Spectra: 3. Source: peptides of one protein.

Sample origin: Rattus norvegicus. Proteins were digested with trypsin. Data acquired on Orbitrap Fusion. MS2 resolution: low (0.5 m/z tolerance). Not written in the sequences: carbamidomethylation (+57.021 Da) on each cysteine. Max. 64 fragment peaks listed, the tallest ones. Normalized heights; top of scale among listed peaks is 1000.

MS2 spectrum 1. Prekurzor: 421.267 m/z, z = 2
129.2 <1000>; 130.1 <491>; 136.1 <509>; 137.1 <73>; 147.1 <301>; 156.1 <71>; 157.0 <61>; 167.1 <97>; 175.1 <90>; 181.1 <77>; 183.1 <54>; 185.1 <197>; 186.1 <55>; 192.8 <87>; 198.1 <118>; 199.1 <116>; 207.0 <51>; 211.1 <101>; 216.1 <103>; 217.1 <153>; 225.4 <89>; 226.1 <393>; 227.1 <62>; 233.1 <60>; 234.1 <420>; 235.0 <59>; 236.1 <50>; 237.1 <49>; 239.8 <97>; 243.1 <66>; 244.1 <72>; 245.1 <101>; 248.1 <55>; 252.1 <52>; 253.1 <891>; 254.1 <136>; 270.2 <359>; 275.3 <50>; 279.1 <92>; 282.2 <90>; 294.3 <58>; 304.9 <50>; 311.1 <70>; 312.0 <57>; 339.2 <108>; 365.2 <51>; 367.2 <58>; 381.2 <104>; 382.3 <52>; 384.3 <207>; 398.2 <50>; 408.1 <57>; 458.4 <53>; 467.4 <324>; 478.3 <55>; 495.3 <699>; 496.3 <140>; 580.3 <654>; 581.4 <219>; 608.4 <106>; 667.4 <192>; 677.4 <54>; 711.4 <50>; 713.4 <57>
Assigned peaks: 147.1: y1 +K; 234.1: y2 +S; 270.2: b2 +IR; 367.2: b3 +P; 495.3: b4 +Q; 608.4: b5 +L; 129.2: y1-H2O; 216.1: y2-H2O; 217.1: y2-NH3; 711.4: y6-NH3; 252.1: b2-H2O; 253.1: b2-NH3; 478.3: b4-NH3; 677.4: b6-H2O; 339.2: a3; 667.4: a6; 496.3: b4 isotope
Suggested sequence: IRPQLSK - confident, 98%

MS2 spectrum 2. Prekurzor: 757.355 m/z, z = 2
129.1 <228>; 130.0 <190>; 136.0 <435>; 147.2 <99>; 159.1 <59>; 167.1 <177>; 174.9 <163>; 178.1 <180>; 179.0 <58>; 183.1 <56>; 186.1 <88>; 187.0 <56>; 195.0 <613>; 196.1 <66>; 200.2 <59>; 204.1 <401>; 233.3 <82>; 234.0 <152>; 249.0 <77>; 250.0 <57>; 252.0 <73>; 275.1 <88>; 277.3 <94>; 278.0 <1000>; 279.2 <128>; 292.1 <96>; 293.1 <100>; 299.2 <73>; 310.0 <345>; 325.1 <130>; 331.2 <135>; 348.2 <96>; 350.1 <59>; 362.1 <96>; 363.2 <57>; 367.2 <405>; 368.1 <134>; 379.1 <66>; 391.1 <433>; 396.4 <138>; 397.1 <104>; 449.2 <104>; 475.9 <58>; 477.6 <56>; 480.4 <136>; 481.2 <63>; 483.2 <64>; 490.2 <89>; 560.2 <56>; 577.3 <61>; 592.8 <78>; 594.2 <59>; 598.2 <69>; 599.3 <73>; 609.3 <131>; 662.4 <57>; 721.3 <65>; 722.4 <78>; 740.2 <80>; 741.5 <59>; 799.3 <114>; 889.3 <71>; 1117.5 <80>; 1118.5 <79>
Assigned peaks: 147.2: y1 +K; 234.0: y2 +S; 348.2: y3 +N; 449.2: y4 +T; 609.3: y5 +C; 722.4: y6 +I; 1117.5: y10; 195.0: b2 +GH; 310.0: b3 +D; 397.1: b4 +S; 721.3: b7 +PIN; 129.1: y1-H2O; 331.2: y3-NH3; 178.1: b2-NH3; 292.1: b3-H2O; 379.1: b4-H2O; 167.1: a2
Suggested sequence: GHDSPINAICTNSK - confident, 99%

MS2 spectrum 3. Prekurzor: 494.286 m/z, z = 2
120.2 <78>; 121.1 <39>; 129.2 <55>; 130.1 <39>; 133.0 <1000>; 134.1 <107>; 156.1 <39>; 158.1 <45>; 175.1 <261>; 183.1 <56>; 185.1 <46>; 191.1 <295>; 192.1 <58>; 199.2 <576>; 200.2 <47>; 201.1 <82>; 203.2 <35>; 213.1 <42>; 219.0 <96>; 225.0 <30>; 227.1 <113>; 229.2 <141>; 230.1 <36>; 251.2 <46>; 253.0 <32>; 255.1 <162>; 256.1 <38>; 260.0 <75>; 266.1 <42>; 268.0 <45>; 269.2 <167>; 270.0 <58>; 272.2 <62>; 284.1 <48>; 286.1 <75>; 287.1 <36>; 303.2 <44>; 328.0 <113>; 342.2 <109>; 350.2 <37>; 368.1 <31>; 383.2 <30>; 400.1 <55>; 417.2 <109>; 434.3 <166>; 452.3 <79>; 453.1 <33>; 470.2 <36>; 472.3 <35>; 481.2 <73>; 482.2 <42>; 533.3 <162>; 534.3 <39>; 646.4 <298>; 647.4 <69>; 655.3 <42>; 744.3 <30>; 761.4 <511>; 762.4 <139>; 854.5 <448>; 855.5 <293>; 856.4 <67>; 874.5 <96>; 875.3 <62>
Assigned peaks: 175.1: y1 +R; 303.2: y2 +Q; 434.3: y3 +M; 533.3: y4 +V; 646.4: y5 +I; 761.4: y6 +D; 874.5: y7 +I; 227.1: b2 +II; 342.2: b3 +D; 158.1: y1-NH3; 286.1: y2-NH3; 417.2: y3-NH3; 744.3: y6-NH3; 199.2: a2; 534.3: y4 isotope; 647.4: y5 isotope; 762.4: y6 isotope; 875.3: y7 isotope
Suggested sequence: IIDIVMQR - confident, 99%

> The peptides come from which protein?
Kinesin-like protein KIF21B (Kif21b, F1M5N7).